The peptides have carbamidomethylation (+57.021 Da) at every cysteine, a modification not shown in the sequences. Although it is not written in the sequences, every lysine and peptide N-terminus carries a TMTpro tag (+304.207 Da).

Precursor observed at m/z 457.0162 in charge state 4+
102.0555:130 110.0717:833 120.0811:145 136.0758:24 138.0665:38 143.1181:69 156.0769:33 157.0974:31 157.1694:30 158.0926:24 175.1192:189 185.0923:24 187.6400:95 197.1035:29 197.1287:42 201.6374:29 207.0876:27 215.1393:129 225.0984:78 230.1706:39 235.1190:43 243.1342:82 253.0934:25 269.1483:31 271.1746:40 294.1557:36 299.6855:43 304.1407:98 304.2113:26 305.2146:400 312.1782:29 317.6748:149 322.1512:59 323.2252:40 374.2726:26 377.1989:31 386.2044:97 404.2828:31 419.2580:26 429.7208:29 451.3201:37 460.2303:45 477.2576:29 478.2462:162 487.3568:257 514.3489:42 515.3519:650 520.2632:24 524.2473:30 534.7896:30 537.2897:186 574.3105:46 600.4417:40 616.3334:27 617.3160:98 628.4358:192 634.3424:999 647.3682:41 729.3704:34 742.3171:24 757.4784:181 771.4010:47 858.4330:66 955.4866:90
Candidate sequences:
  PLLELPSHPPQHR [high]
Modifications: only the fixed ones
Elemental formula: C77[13C]7H134N22[15N]2O21
Matched intensity: 83%
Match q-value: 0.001
Protein match: Death-inducer obliterator 1 (DIDO1, Q9BTC0)
Residues: 2025-2037
Measured neutral mass: 1824.036 Da
Peak identities: 175.1192: y1; 312.1782: y2; 537.2897: y4; 269.1483: y4(2+); 634.3424: y5; 317.6748: y5(2+); 771.4010: y6; 386.2044: y6(2+); 858.4330: y7; 429.7208: y7(2+); 955.4866: y8; 478.2462: y8(2+); 534.7896: y9(2+); 515.3519: b2; 628.4358: b3; 757.4784: b4; 158.0926: y1-NH3; 520.2632: y4-NH3; 617.3160: y5-NH3; 374.2726: a1; 487.3568: a2; 600.4417: a3; 157.0974: int PS-CO; 185.0923: int PS; 197.1035: int SH-CO; 207.0876: int SH-H2O; 215.1393: int LE-CO; 225.0984: int SH; 235.1190: int HP; 243.1342: int LE; 304.1407: int PSH-H2O; 322.1512: int PSH; 460.2303: int HPPQ; 102.0555: E immonium; 110.0717: H immonium; 305.2146: whole tag

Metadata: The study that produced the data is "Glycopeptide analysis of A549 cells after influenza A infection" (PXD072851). Proteolysis: trypsin. Fragmented by HCD.